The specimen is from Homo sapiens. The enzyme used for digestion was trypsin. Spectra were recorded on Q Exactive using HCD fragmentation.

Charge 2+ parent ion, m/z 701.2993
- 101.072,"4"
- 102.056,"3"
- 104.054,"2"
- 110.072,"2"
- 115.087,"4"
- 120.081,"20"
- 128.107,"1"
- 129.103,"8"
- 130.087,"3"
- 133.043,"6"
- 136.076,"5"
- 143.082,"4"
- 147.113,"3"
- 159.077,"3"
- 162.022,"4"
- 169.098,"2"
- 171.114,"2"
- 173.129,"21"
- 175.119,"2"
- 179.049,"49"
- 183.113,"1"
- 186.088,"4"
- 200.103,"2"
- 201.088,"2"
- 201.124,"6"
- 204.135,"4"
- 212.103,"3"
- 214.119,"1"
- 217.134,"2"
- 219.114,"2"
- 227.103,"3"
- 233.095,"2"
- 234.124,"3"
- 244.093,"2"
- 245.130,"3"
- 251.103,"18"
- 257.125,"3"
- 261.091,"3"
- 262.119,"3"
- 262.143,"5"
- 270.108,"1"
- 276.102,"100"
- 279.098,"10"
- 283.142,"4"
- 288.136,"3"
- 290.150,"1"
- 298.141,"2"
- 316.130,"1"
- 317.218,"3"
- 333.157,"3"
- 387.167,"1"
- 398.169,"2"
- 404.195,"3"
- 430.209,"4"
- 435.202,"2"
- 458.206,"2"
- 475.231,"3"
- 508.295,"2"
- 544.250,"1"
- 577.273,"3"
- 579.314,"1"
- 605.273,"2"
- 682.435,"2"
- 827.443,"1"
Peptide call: AAANFFSASC[Carbamidomethyl]VPC[Carbamidomethyl], probability 50%
Labelled peaks: a2 (115.087), imm(F) (120.081), imm(C(cam)) (133.043), b2 (143.082), SA internal (159.077), y1 (179.049), AN internal (186.088), b3 (214.119), NF-CO internal (234.124), AAN internal (257.125), NF internal (262.119), y2 (276.102), ANF internal (333.157), AANF internal (404.195), b5-NH3 (458.206), b5 (475.231), b6-NH3 (605.273)